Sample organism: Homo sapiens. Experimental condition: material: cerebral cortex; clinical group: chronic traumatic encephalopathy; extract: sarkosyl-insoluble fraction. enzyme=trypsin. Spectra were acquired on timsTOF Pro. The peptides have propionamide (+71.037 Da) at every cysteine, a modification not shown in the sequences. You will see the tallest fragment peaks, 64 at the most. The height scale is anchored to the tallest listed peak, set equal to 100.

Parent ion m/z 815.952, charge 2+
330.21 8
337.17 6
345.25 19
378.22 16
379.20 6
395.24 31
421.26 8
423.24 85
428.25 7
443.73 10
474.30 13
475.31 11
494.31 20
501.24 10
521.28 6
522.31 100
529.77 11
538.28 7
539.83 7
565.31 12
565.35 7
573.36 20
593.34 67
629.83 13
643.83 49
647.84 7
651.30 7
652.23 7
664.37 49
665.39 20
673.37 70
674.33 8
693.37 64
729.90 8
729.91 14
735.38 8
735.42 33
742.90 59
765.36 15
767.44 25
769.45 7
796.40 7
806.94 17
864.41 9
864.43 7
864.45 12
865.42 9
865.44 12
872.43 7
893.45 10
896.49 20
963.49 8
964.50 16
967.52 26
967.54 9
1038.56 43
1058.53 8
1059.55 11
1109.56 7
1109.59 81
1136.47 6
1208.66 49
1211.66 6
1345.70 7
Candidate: TALHVAAAEGHVEVVK
Confidence: 0.99
Mods: none; Molecular formula: C72H119N21O22; Explained intensity: 75%; Source protein: Glutaminase kidney isoform, mitochondrial (GLS, O94925); Precursor neutral mass: 1629.889 Da
Fragment ions: 345.25 y3; 395.24 a4; 423.24 b4; 474.30 y4; 494.31 a5; 522.31 b5; 529.77 b11²⁺; 565.35 a6; 573.36 y5; 593.34 b6; 643.83 b13²⁺; 664.37 b7; 673.37 y13²⁺; 693.37 b14²⁺; 729.91 y14²⁺; 735.42 b8; 742.90 b15²⁺; 767.44 y7; 806.94 parent-H2O²⁺; 864.45 b9; 896.49 y8; 967.52 y9; 1038.56 y10; 1058.53 b11; 1109.59 y11; 1208.66 y12; 1345.70 y13